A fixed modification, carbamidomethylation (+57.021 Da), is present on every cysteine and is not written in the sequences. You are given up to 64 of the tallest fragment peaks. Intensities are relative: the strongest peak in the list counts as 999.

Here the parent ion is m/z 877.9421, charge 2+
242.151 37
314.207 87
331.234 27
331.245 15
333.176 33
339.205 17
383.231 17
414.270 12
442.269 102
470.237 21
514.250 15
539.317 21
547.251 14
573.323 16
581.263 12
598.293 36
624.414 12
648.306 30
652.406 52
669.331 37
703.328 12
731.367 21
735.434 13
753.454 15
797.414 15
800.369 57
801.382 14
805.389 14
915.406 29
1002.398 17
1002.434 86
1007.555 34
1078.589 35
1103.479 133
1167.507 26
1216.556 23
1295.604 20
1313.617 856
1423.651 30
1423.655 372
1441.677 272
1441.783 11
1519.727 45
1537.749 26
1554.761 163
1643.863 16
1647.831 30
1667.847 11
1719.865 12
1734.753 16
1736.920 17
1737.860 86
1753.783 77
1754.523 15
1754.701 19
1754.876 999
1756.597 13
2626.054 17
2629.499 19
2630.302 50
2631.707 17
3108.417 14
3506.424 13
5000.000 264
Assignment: SLIQPITSDMAQHADK
Estimated probability: 99%
Competing matches: none
Calculated mass: 1753.8669 Da | Precursor error: +1.6 ppm | Intensity explained: 77% | Cleavages seen: 13 of 15 | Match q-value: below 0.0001 | From protein: mRNA-decapping enzyme C-terminal domain-containing protein (EDS130_LOCUS8888, A0A814DTR4) | Location: 123-138 | Measured neutral mass: 1753.870 Da | Residues the ladder does not order: A14-K16
Peak identities: 242.15 [int(IQ)], 314.21 [b3+], 333.18 [y3+], 339.21 [int(IQP)], 414.27 [a4+], 442.27 [b4+], 470.24 [y4+], 514.25 [int(PITSD)], 539.32 [b5+], 581.26 [y5-NH3+], 598.29 [y5+], 648.31 [y12-H2O++], 652.41 [b6+], 669.33 [y6+], 735.43 [b7-H2O+], 753.45 [b7+], 800.37 [y7+], 915.41 [y8+], 1002.43 [y9+], 1103.48 [y10+], 1216.56 [y11+], 1295.60 [y12-H2O+], 1313.62 [y12+], 1423.66 [y13-H2O+], 1441.68 [y13+], 1537.75 [y14-NH3+], 1554.76 [y14+], 1667.85 [y15+], 1754.88 [p+]

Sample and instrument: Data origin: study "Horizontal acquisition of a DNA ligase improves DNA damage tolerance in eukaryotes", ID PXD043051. Species of origin: Adineta vaga. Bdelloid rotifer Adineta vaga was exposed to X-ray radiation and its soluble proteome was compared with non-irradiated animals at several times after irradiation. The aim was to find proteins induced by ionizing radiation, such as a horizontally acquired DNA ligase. Conditions of this sample: material: whole animal soluble protein extract. Proteins were digested with trypsin. The measurements were made on timsTOF Pro.